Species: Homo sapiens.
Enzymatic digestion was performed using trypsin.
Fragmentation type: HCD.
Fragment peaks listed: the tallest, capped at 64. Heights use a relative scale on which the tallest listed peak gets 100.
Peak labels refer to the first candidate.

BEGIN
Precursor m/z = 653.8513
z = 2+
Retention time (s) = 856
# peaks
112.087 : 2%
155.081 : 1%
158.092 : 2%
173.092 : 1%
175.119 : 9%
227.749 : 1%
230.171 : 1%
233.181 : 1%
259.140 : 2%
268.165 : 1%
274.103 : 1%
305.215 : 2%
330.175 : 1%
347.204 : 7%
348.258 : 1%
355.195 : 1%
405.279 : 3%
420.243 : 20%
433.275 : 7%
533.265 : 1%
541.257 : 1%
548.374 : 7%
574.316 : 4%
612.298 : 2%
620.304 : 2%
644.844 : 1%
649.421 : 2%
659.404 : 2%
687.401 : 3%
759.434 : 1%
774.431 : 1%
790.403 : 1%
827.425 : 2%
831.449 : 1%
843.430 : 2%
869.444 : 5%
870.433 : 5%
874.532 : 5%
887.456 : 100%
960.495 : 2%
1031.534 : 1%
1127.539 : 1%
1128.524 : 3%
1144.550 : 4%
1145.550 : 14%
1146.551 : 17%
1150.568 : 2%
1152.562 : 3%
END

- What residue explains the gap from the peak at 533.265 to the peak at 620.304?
  Spacing 87.039 -> serine (S), residue mass 87.032.

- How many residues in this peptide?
  10 residues long.

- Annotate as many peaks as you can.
  175.119 -> y1; 347.204 -> y3; 533.265 -> y5; 620.304 -> y6; 790.403 -> y8; 887.456 -> y9; 420.243 -> b1; 574.316 -> b3; 687.401 -> b4; 774.431 -> b5; 831.449 -> b6; 960.495 -> b7; 1031.534 -> b8; 158.092 -> y1-NH3; 259.140 -> y2-NH3; 330.175 -> y3-NH3; 869.444 -> y9-H2O; 870.433 -> y9-NH3; 659.404 -> a4; 644.844 -> prec-H2O 2+; 155.081 -> int. PG; 173.092 -> int. AT; 268.165 -> int. PGI; 274.103 -> int. SGE; 355.195 -> int. PGIS; 541.257 -> int. PGISGE; 112.087 -> R-NH3 immonium; 305.215 -> tag ion

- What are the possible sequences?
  {"[TMTpro]-DPGISGEATR": "99%"}

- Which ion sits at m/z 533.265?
  At m/z 533.265 the ion is y5, which denotes the last 5 residues (GEATR), charge 1+.

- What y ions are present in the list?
  y1, y3, y5, y6, y8 and y9.

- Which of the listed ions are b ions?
  b1, b3, b4, b5, b6, b7 and b8.